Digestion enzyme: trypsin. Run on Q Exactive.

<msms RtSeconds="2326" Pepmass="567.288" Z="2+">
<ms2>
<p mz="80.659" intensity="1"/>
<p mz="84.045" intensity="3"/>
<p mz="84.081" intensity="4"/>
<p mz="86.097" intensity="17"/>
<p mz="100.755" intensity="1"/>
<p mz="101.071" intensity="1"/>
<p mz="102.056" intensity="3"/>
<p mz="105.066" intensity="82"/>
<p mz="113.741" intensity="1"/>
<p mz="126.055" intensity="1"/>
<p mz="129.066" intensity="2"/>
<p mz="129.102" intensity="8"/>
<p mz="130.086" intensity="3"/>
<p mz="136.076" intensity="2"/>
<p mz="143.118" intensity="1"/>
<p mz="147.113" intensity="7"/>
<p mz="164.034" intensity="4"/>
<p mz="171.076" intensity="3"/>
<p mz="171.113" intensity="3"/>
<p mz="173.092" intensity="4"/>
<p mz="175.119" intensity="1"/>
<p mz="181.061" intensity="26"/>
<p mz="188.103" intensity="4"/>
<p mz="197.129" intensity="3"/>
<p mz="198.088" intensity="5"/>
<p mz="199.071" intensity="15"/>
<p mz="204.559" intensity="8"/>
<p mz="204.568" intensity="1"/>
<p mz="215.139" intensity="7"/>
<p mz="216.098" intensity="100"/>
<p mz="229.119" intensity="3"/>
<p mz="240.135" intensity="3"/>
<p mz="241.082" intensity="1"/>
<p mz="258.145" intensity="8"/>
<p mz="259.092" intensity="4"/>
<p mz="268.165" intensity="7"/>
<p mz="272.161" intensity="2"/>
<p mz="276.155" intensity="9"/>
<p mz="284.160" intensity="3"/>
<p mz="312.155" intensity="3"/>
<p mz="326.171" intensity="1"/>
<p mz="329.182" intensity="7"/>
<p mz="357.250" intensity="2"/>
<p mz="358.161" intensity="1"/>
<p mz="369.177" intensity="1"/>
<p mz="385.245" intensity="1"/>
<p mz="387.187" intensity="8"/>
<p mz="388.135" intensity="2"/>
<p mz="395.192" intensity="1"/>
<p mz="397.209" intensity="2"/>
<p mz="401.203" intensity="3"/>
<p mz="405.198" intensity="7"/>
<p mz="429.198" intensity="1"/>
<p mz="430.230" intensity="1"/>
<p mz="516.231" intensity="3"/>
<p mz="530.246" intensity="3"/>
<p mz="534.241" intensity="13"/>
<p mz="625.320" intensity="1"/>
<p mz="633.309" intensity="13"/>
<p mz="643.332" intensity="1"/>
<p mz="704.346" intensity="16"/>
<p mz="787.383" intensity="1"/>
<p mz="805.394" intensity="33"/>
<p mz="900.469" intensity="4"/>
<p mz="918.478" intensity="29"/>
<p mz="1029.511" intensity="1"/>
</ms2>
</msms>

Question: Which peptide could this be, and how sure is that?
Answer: SQLTAVEEEK (prob. 0.99)

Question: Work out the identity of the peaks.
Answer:
- 147.11: y1+
- 276.16: y2+
- 405.20: y3+
- 534.24: y4+
- 633.31: y5+
- 704.35: y6+
- 805.39: y7+
- 918.48: y8+
- 216.10: b2+
- 329.18: b3+
- 430.23: b4+
- 129.10: y1-H2O+
- 130.09: y1-NH3+
- 258.15: y2-H2O+
- 387.19: y3-H2O+
- 516.23: y4-H2O+
- 787.38: y7-H2O+
- 900.47: y8-H2O+
- 1029.51: y9-NH3+
- 198.09: b2-H2O+
- 199.07: b2-NH3+
- 312.16: b3-NH3+
- 188.10: a2+
- 143.12: AV-CO internal
- 171.11: AV internal
- 173.09: TA internal
- 197.13: LT-H2O internal
- 215.14: LT internal
- 229.12: VE internal
- 241.08: EE-H2O internal
- 259.09: EE internal
- 272.16: TAV internal
- 358.16: VEE internal
- 385.25: LTAV internal
- 388.14: EEE internal
- 401.20: TAVE internal
- 429.20: AVEE internal
- 84.05: immonium E-H2O
- 84.08: immonium K-NH3
- 86.10: immonium L/I
- 101.07: immonium Q
- 102.06: immonium E

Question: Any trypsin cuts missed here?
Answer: No site was missed.

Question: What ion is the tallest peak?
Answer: That peak, m/z 216.098, is b2+: the first 2 residues (SQ), charge 1+.

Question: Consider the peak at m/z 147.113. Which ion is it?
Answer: That's y1+ at m/z 147.113, in other words the last residue (K), charge 1+.